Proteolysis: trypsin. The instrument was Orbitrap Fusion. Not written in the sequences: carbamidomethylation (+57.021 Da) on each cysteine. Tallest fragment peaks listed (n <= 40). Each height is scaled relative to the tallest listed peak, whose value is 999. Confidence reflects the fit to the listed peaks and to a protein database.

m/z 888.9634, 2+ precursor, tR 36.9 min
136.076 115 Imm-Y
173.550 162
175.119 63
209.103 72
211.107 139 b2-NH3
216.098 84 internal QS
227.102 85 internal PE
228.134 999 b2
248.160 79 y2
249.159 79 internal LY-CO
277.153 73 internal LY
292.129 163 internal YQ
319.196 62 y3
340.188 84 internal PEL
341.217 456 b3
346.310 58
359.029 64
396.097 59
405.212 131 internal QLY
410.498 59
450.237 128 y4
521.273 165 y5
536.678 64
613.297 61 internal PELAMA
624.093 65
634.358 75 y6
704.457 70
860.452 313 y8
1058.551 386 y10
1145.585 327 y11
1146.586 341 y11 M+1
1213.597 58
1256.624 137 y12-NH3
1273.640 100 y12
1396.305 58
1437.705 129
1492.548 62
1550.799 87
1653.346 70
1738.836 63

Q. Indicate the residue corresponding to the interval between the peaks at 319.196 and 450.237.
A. That is a gap of 131.041, so it matches methionine (M) (residue mass 131.040).

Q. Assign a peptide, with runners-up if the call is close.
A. VQLYQSPTPELAMATK
Estimated probability: 99%

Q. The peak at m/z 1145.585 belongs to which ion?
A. The m/z 1145.585 peak is y11, meaning the last 11 residues (SPTPELAMATK), charge 1+.

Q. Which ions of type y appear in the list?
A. y2, y3, y4, y5, y6, y8, y10, y11 and y12.

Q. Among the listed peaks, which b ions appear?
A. b2 and b3.

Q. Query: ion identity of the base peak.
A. m/z 228.134 corresponds to b2, i.e. the first 2 residues (VQ), charge 1+.